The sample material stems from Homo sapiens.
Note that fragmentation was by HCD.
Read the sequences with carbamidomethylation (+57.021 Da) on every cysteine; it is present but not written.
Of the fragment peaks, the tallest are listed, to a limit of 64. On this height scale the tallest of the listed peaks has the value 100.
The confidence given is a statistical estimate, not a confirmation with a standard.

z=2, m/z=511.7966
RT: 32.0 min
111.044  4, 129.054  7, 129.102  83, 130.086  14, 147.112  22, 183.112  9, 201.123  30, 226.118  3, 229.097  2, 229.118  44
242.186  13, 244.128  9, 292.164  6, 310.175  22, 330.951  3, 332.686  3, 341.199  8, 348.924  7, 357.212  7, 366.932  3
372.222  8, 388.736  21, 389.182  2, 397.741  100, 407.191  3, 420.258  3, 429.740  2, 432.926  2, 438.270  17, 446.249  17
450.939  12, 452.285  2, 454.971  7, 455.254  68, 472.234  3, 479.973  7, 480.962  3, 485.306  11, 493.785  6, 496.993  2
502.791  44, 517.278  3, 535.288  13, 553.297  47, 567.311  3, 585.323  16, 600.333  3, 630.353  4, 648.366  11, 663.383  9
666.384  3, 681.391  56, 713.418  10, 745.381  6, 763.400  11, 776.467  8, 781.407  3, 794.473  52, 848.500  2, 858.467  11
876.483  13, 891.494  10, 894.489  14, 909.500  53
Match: IDLKDKYK
Confidence in the match: near certain, 99%
Modified residues: none; Formula: C47H79N11O14; Bonds covered: 7 of 7; From protein: 60 kDa heat shock protein, mitochondrial (HSPD1, P10809); Observed mass: 1021.579 Da; Order not shown by the fragments: none
Assignments: 129.102 = y1-H2O | 130.086 = y1-NH3 | 147.112 = y1 | 201.123 = a2 | 229.118 = b2 | 242.186 = int. LK | 244.128 = int. KD | 292.164 = y2-H2O | 310.175 = y2 | 332.686 = y5-NH3²⁺ | 341.199 = y5²⁺ | 357.212 = b6²⁺ | 372.222 = int. KDK | 388.736 = y6-H2O²⁺ | 397.741 = y6²⁺ | 407.191 = int. DKY | 420.258 = y3-H2O | 429.740 = b7-H2O²⁺ | 438.270 = y3 | 446.249 = y7-H2O²⁺ | 452.285 = b4-H2O | 455.254 = y7²⁺ | 485.306 = int. LKDK | 502.791 = precursor-H2O²⁺ | 535.288 = y4-H2O | 553.297 = y4 | 567.311 = b5-H2O | 585.323 = b5 | 663.383 = y5-H2O | 681.391 = y5 | 713.418 = b6 | 776.467 = y6-H2O | 794.473 = y6 | 858.467 = b7-H2O | 876.483 = b7 | 891.494 = y7-H2O | 909.500 = y7